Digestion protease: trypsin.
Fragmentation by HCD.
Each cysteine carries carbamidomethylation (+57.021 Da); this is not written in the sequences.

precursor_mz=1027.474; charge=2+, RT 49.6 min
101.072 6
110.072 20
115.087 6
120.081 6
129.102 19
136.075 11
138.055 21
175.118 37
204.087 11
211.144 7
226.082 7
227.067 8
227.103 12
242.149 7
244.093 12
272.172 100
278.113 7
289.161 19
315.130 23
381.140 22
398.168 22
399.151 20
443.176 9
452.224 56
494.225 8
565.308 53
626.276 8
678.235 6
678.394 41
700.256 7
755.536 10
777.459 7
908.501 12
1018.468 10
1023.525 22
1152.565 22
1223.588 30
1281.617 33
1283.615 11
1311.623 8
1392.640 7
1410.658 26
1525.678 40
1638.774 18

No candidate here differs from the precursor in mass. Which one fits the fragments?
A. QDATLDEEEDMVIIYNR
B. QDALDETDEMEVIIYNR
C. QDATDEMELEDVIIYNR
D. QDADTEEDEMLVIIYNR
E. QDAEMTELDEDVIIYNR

A. The b and y ions that match come to 15 for A, 9 for B, 9 for C, 8 for D and 8 for E.

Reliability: near certain
Assigned peaks:
y1 175.118
y2 289.161
y3 452.224
y4 565.308
y5 678.394
y6 777.459
y7 908.501
y8 1023.525
y9 1152.565
y10 1281.617
y11 1410.658
y12 1525.678
y13 1638.774
b2 244.093
b3 315.130
y11-H2O 1392.640
b2-H2O 226.082
b2-NH3 227.067
b4-H2O 398.168
b4-NH3 399.151
b6-H2O 626.276
a1 101.072
p-H2O^2 1018.468
int YN 278.113
Y immonium 136.075